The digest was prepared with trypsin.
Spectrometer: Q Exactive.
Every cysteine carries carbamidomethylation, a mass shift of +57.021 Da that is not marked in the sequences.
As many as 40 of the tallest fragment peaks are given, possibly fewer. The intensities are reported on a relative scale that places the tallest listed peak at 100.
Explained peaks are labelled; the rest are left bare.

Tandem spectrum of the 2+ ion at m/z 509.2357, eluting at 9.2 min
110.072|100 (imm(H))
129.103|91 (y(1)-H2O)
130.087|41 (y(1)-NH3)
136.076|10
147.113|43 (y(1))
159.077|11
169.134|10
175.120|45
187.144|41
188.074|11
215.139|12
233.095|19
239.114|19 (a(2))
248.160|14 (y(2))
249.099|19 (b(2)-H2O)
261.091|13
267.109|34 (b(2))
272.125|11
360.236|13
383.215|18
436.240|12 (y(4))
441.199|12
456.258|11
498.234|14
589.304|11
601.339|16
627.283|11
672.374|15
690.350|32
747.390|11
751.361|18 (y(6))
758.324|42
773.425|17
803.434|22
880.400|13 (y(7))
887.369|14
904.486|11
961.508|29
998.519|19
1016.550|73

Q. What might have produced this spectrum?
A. HEWESTTK
Probability: 99%

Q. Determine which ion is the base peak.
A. Peak m/z 110.072 -> imm(H): the immonium ion of histidine.